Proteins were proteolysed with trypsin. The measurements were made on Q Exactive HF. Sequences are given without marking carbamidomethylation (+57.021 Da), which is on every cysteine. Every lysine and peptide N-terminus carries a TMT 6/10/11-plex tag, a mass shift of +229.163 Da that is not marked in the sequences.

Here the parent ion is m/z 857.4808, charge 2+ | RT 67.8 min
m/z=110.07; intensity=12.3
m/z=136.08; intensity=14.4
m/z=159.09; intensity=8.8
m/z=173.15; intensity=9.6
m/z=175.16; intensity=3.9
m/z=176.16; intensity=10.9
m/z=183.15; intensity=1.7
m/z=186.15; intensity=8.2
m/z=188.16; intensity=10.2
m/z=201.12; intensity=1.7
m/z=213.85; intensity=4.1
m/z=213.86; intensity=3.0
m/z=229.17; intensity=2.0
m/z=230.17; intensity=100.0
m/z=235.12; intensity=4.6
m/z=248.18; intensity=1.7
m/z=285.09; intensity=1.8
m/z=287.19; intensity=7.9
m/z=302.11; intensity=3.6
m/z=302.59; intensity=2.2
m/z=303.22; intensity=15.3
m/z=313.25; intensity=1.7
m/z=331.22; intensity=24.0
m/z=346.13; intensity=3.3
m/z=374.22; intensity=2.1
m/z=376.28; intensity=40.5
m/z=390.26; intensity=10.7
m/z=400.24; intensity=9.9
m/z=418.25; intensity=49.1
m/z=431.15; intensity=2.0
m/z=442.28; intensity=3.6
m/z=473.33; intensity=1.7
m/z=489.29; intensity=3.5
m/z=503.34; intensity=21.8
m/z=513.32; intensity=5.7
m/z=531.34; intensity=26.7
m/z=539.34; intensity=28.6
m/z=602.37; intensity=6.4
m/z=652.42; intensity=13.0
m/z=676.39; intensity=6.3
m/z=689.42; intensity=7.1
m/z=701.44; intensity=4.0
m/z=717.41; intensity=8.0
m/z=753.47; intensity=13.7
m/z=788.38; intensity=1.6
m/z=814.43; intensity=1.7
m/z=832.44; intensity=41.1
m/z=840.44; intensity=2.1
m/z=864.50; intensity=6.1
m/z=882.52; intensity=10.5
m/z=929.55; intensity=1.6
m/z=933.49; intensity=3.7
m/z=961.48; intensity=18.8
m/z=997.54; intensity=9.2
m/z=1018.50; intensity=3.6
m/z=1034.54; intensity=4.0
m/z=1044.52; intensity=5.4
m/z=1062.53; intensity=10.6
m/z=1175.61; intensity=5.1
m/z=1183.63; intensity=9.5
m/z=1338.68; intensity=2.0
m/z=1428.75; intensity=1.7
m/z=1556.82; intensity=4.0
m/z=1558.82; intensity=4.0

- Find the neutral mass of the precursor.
  The calculation (m/z − 1.00728) × 2 returns 1712.947 Da.

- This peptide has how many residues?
  It has 10 residues.

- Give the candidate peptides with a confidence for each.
  TSIWDETLYK [0.99]

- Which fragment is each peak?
  136.08 → imm Y
159.09 → imm W
201.12 → internal SI
230.17 → tag ion
302.11 → internal WD
303.22 → a1
331.22 → b1
346.13 → internal DET
376.28 → y1
390.26 → a2
400.24 → b2-H2O
418.25 → b2
431.15 → internal WDE
503.34 → a3
513.32 → b3-H2O
531.34 → b3
539.34 → y2
652.42 → y3
689.42 → a4
717.41 → b4
753.47 → y4
814.43 → b5-H2O
832.44 → b5
864.50 → y5-H2O
882.52 → y5
933.49 → a6
961.48 → b6
997.54 → y6
1034.54 → a7
1044.52 → b7-H2O
1062.53 → b7
1175.61 → b8
1183.63 → y7
1338.68 → b9